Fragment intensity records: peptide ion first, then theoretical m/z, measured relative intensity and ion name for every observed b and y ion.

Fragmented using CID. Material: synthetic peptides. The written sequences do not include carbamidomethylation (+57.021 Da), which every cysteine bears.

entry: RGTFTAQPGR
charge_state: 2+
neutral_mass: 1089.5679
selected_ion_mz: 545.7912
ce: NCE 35
peak_mz: [934.474, 916.464, 877.453, 859.442, 776.405, 762.389, 634.331, 629.337, 563.294, 528.289, 462.246, 458.735, 457.252, 439.230, 430.225, 388.706, 381.698, 329.193, 317.669, 315.178, 315.172, 282.150, 264.648, 232.140, 214.130, 175.119]
rel: [42.7, 25.3, 12.8, 4.3, 9.2, 100.0, 16.0, 11.1, 6.9, 31.5, 4.2, 1.7, 3.7, 2.4, 2.5, 0.3, 0.4, 24.1, 0.5, 1.8, 1.8, 0.4, 0.3, 2.0, 1.1, 11.1]
ion: ["y9", "b9", "y8", "b8", "y7", "b7", "b6", "y6", "b5", "y5", "b4", "b9(2+)", "y4", "y8(2+)", "b8(2+)", "y7(2+)", "b7(2+)", "y3", "b6(2+)", "b3", "y6(2+)", "b5(2+)", "y5(2+)", "y2", "b2", "y1"]

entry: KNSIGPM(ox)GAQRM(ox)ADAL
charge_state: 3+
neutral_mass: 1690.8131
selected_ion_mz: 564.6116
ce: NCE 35
peak_mz: [1303.625, 1156.589, 1095.492, 1000.488, 948.457, 891.435, 872.429, 820.398, 801.392, 780.867, 745.348, 744.371, 725.345, 692.340, 687.834, 681.829, 652.316, 625.287, 597.336, 596.776, 578.798, 548.250, 536.238, 500.748, 500.283, 446.221, 443.261, 436.718, 410.703, 401.200, 389.203, 372.689, 330.177, 318.166, 299.171, 243.145, 222.134, 203.139]
rel: [0.1, 0.1, 0.1, 0.7, 0.7, 0.2, 0.5, 2.6, 0.3, 100.0, 37.8, 1.8, 0.6, 1.8, 12.2, 0.5, 5.2, 4.1, 1.2, 1.2, 2.3, 0.8, 1.1, 3.0, 3.1, 0.3, 2.9, 4.0, 0.6, 1.5, 0.4, 2.3, 0.3, 0.9, 0.2, 0.4, 0.1, 2.4]
ion: ["b12", "b11", "y10", "b10", "y9", "y8", "b9", "y7", "b8", "b15(2+)", "b14(2+)", "b7", "y14(2+)", "y6", "b13(2+)", "y13(2+)", "b12(2+)", "y12(2+)", "b6", "y11(2+)", "b11(2+)", "y10(2+)", "y5", "b10(2+)", "b5", "y8(2+)", "b4", "b9(2+)", "y7(2+)", "b8(2+)", "y4", "b7(2+)", "b3", "y3", "b6(2+)", "b2", "b4(2+)", "y2"]

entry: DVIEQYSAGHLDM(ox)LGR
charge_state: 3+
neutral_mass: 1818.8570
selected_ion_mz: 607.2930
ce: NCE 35
peak_mz: [1235.584, 1100.501, 1072.520, 985.488, 963.442, 914.451, 906.420, 852.922, 835.383, 823.380, 803.388, 794.869, 748.351, 746.846, 738.327, 720.371, 682.325, 664.810, 618.296, 585.288, 550.754, 536.764, 493.248, 492.260, 457.729, 429.219, 360.689, 345.224, 328.187, 304.147, 232.140, 215.103]
rel: [0.1, 0.1, 0.1, 0.1, 0.6, 0.3, 0.7, 0.1, 0.9, 0.1, 100.0, 1.3, 2.3, 33.5, 1.5, 0.6, 15.3, 0.7, 8.4, 2.3, 0.8, 6.6, 3.7, 1.3, 6.0, 1.1, 0.1, 0.1, 5.1, 0.1, 0.1, 7.2]
ion: ["y11", "b10", "y10", "y9", "b9", "y8", "b8", "y15(2+)", "b7", "b15(2+)", "y14(2+)", "b14(2+)", "b6", "y13(2+)", "b13(2+)", "y6", "y12(2+)", "b12(2+)", "y11(2+)", "b5", "b10(2+)", "y10(2+)", "y9(2+)", "y4", "y8(2+)", "y7(2+)", "y6(2+)", "y3", "b3", "y5(2+)", "y2", "b2"]

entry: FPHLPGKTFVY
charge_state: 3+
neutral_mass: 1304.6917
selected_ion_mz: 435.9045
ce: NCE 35
peak_mz: [1025.557, 924.519, 878.488, 811.435, 777.441, 714.382, 657.361, 649.346, 592.324, 579.819, 562.816, 531.293, 529.266, 513.282, 495.271, 462.763, 439.748, 428.218, 406.221, 389.224, 382.187, 329.184, 325.176, 296.666, 281.150, 248.139, 245.128, 191.597, 182.081]
rel: [0.2, 0.3, 0.5, 5.8, 1.8, 1.6, 0.5, 0.4, 0.9, 15.6, 100.0, 2.4, 0.5, 6.6, 27.0, 4.0, 0.4, 0.1, 54.8, 0.9, 11.2, 0.1, 0.5, 0.7, 2.5, 3.6, 0.8, 0.1, 32.2]
ion: ["b9", "y8", "b8", "y7", "b7", "y6", "y5", "b6", "b5", "y10(2+)", "b10(2+)", "y9(2+)", "y4", "b9(2+)", "b4", "y8(2+)", "b8(2+)", "y3", "y7(2+)", "b7(2+)", "b3", "y5(2+)", "b6(2+)", "b5(2+)", "y2", "b4(2+)", "b2", "b3(2+)", "y1"]

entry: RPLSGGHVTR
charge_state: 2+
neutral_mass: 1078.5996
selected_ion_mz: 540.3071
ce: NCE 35
peak_mz: [923.506, 905.495, 826.453, 804.448, 713.369, 705.379, 626.337, 569.315, 568.320, 512.294, 462.257, 454.277, 453.251, 402.727, 375.235, 367.245, 357.188, 353.193, 284.664, 276.167, 254.161, 175.119]
rel: [100.0, 32.3, 12.1, 17.6, 16.5, 20.6, 6.6, 7.5, 5.7, 17.4, 44.3, 6.3, 25.3, 14.0, 3.8, 3.6, 4.7, 40.1, 1.4, 6.2, 6.4, 19.9]
ion: ["y9", "b9", "y8", "b8", "y7", "b7", "y6", "y5", "b6", "y4", "y9(2+)", "b4", "b9(2+)", "b8(2+)", "y3", "b3", "y7(2+)", "b7(2+)", "b6(2+)", "y2", "b2", "y1"]

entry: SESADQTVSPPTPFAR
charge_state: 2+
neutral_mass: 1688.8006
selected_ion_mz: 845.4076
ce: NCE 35
peak_mz: [1515.696, 1473.733, 1444.659, 1386.701, 1315.664, 1297.591, 1200.637, 1200.538, 1099.490, 1072.579, 1002.437, 971.531, 905.385, 872.462, 818.353, 801.892, 785.430, 737.370, 719.284, 693.854, 688.378, 658.336, 618.237, 591.325, 490.277, 490.178, 486.269, 436.735, 375.151, 304.114, 246.156]
rel: [2.0, 0.1, 1.1, 0.2, 1.9, 0.1, 12.3, 12.3, 0.2, 7.0, 0.8, 9.0, 26.9, 64.9, 19.0, 1.4, 100.0, 3.6, 3.9, 0.5, 3.1, 0.4, 2.6, 1.1, 16.7, 16.7, 0.5, 0.2, 0.5, 0.3, 0.3]
ion: ["b15", "y14", "b14", "y13", "y12", "b13", "y11", "b12", "b11", "y10", "b10", "y9", "b9", "y8", "b8", "y15(2+)", "y7", "y14(2+)", "b7", "y13(2+)", "y6", "y12(2+)", "b6", "y5", "y4", "b5", "y9(2+)", "y8(2+)", "b4", "b3", "y2"]

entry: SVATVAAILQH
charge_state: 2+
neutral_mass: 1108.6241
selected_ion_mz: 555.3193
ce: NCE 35
peak_mz: [954.562, 923.531, 852.494, 826.503, 751.446, 713.419, 652.378, 600.335, 581.341, 529.298, 510.303, 462.269, 458.261, 426.751, 397.219, 376.227, 359.193, 326.692, 291.174, 284.135, 258.145, 187.108, 156.077]
rel: [5.6, 31.9, 13.6, 13.9, 19.9, 22.4, 100.0, 17.0, 43.9, 20.6, 44.9, 12.7, 26.2, 0.8, 60.4, 1.1, 10.0, 0.9, 0.1, 11.3, 5.8, 10.9, 0.5]
ion: ["b10", "y9", "y8", "b9", "y7", "b8", "y6", "b7", "y5", "b6", "y4", "y9(2+)", "b5", "y8(2+)", "y3", "y7(2+)", "b4", "y6(2+)", "y5(2+)", "y2", "b3", "b2", "y1"]

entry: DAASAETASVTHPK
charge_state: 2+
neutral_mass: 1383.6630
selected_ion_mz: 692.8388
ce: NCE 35
peak_mz: [1269.643, 1238.565, 1198.606, 1141.512, 1127.569, 1040.537, 1004.453, 969.500, 903.405, 840.457, 804.337, 739.410, 717.305, 668.373, 646.268, 635.325, 619.786, 599.807, 581.341, 571.260, 564.288, 545.220, 520.772, 485.254, 482.272, 420.732, 416.178, 381.224, 370.208, 345.140, 258.108, 244.166, 187.071]
rel: [0.1, 1.5, 3.9, 45.8, 29.1, 45.7, 9.7, 86.3, 2.2, 100.0, 6.9, 68.0, 12.8, 76.9, 12.8, 17.4, 1.2, 49.1, 27.7, 1.1, 54.5, 11.5, 11.1, 3.6, 36.1, 1.4, 7.8, 20.8, 2.0, 13.4, 8.5, 27.8, 0.1]
ion: ["y13", "b13", "y12", "b12", "y11", "y10", "b11", "y9", "b10", "y8", "b9", "y7", "b8", "y6", "b7", "y13(2+)", "b13(2+)", "y12(2+)", "y5", "b12(2+)", "y11(2+)", "b6", "y10(2+)", "y9(2+)", "y4", "y8(2+)", "b5", "y3", "y7(2+)", "b4", "b3", "y2", "b2"]

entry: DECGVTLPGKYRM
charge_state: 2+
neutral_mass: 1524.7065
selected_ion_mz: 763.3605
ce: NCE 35
peak_mz: [1281.644, 1220.562, 1121.614, 1064.592, 1057.498, 965.524, 929.403, 872.382, 864.476, 775.329, 751.392, 705.847, 688.835, 662.245, 654.339, 641.326, 597.318, 561.310, 561.197, 529.253, 483.265, 469.223, 462.129, 405.107, 376.200, 306.159, 245.077]
rel: [1.8, 1.6, 11.7, 4.9, 0.3, 62.7, 0.2, 0.3, 22.6, 3.2, 100.0, 30.5, 10.5, 5.5, 5.1, 24.5, 2.5, 10.0, 10.0, 1.7, 1.3, 8.3, 6.8, 4.3, 0.9, 1.8, 1.9]
ion: ["y11", "b11", "y10", "y9", "b10", "y8", "b9", "b8", "y7", "b7", "y6", "y12(2+)", "b12(2+)", "b6", "y5", "y11(2+)", "y4", "y10(2+)", "b5", "b10(2+)", "y8(2+)", "y3", "b4", "b3", "y6(2+)", "y2", "b2"]

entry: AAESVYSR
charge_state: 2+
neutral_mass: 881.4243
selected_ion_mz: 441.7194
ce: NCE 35
peak_mz: [811.394, 740.357, 708.320, 621.288, 611.315, 524.283, 458.225, 425.214, 406.201, 370.682, 359.156, 306.161, 272.124, 262.151, 175.119, 143.081]
rel: [0.9, 42.6, 2.0, 4.5, 45.2, 17.0, 28.1, 100.0, 4.0, 27.3, 10.2, 0.2, 14.9, 15.7, 4.2, 13.7]
ion: ["y7", "y6", "b7", "b6", "y5", "y4", "b5", "y3", "y7(2+)", "y6(2+)", "b4", "y5(2+)", "b3", "y2", "y1", "b2"]

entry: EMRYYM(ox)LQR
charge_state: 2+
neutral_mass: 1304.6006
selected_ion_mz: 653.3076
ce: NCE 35
peak_mz: [1176.565, 1131.496, 1045.525, 1003.438, 890.354, 889.424, 743.318, 726.360, 588.786, 563.297, 523.266, 502.222, 445.680, 417.191, 416.262, 372.163, 363.684, 303.178, 282.152, 261.090]
rel: [0.5, 8.4, 0.3, 2.8, 5.0, 6.6, 2.7, 5.0, 100.0, 3.7, 2.0, 1.9, 1.2, 3.6, 4.4, 0.3, 0.4, 1.8, 0.1, 0.3]
ion: ["y8", "b8", "y7", "b7", "b6", "y6", "b5", "y5", "y8(2+)", "y4", "y7(2+)", "b7(2+)", "b6(2+)", "b3", "y3", "b5(2+)", "y5(2+)", "y2", "y4(2+)", "b2"]

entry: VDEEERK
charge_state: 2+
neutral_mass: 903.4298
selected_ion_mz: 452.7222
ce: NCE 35
peak_mz: [805.369, 758.332, 690.342, 602.230, 561.299, 473.188, 432.257, 403.188, 345.674, 344.145, 303.214, 281.153, 215.103]
rel: [2.6, 22.3, 40.1, 10.7, 19.4, 10.4, 21.8, 100.0, 81.8, 8.5, 54.9, 5.4, 26.1]
ion: ["y6", "b6", "y5", "b5", "y4", "b4", "y3", "y6(2+)", "y5(2+)", "b3", "y2", "y4(2+)", "b2"]

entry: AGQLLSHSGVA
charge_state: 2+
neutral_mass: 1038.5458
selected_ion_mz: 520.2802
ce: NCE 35
peak_mz: [968.516, 950.505, 911.495, 851.437, 794.416, 783.436, 707.383, 670.352, 570.325, 557.268, 484.762, 483.293, 475.756, 470.236, 456.251, 426.222, 397.711, 392.222, 370.208, 354.195, 333.177, 279.138, 257.124, 246.145, 189.123]
rel: [0.1, 4.9, 0.2, 25.2, 1.7, 5.5, 4.6, 9.7, 2.3, 12.4, 4.9, 7.9, 100.0, 6.1, 4.5, 8.1, 0.4, 0.2, 3.8, 0.3, 1.7, 0.1, 3.3, 0.4, 1.4]
ion: ["y10", "b10", "y9", "b9", "b8", "y8", "b7", "y7", "b6", "y6", "y10(2+)", "b5", "b10(2+)", "y5", "y9(2+)", "b9(2+)", "b8(2+)", "y8(2+)", "b4", "b7(2+)", "y4", "y6(2+)", "b3", "y3", "y2"]